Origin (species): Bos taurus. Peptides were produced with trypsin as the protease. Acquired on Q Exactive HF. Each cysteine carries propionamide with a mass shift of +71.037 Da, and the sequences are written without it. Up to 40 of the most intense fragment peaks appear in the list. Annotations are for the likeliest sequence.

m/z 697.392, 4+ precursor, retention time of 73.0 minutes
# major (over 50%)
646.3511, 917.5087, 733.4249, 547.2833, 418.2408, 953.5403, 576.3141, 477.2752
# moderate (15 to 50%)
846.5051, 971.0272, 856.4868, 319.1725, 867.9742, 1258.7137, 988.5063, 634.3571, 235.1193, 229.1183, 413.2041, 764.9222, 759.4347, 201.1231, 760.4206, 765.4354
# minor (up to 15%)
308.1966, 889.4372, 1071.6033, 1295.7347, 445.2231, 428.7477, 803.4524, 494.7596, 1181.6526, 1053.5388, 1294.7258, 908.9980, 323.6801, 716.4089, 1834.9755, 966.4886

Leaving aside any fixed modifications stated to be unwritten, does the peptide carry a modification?
No modification to report.

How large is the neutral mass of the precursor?
2785.539 Da; that is (m/z − 1.00728) times 4.

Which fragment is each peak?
{"319.1725": "y3", "418.2408": "y4", "547.2833": "y5", "646.3511": "y6", "323.6801": "y6 2+", "759.4347": "y7", "856.4868": "y8", "428.7477": "y8 2+", "953.5403": "y9", "477.2752": "y9 2+", "1181.6526": "y11", "1294.7258": "y12", "764.9222": "y14 2+", "971.0272": "y18 2+", "634.3571": "b5", "733.4249": "b6", "846.5051": "b7", "1258.7137": "b11", "803.4524": "b14 2+", "867.9742": "b15 2+", "917.5087": "b16 2+", "908.9980": "b16-NH3 2+", "201.1231": "internal SI", "229.1183": "internal ID", "235.1193": "internal PH", "308.1966": "internal PPI", "413.2041": "internal PSID", "576.3141": "internal PHLEV", "1295.7347": "y12 isotope"}

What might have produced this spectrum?
KLQTYVLPSIDPHLEVPPIVEVGSR
P(correct): 0.99

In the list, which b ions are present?
b5, b6, b7, b11, b14, b15 and b16.

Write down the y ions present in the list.
y3, y4, y5, y6, y7, y8, y9, y11, y12, y14 and y18.

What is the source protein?
Intercellular adhesion molecule 1 (ICAM1, Q95132), residues 208 to 232; it is shared, with other genes numbering 2.

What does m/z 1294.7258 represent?
m/z 1294.7258 is due to y12, that is, the last 12 residues (LEVPPIVEVGSR), charge 1+.